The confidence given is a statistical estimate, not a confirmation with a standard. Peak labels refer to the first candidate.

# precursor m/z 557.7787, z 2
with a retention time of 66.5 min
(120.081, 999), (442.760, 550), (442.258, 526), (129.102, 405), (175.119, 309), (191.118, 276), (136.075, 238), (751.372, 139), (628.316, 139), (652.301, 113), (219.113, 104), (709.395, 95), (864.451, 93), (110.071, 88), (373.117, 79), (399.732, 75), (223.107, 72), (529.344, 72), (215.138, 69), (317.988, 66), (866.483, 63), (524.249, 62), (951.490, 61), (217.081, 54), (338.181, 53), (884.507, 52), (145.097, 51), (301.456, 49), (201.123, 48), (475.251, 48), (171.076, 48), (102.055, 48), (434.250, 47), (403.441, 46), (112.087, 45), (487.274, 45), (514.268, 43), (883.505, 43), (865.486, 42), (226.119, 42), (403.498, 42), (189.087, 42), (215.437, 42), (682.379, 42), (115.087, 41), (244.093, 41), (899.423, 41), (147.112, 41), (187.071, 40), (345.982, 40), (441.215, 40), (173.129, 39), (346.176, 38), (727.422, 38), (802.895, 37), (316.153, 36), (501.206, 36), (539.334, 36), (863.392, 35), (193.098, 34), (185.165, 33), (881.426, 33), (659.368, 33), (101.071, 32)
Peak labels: 101.07 [imm(Q)] | 102.06 [imm(E)] | 112.09 [imm(R-NH3)] | 136.08 [imm(Y)] | 175.12 [y1] | 223.11 [a2] | 338.18 [y2] | 346.18 [b3-H2O] | 524.25 [y4] | 652.30 [y5] | 751.37 [y6] | 864.45 [y7] | 951.49 [y8]
Candidate sequences: {"YSIVQGEYR": "99%"}
PTMs: none
Calculated monoisotopic mass: 1113.5455 Da
Mass error: -2.4 ppm
Explained intensity: 20%
Neutral mass: 1113.543 Da
Residues the ladder does not order: G6-E7

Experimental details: Biological source: Sus scrofa domesticus. Proteins were proteolysed with trypsin. The measurements used Q Exactive HF as the mass spectrometer and HCD for fragmentation.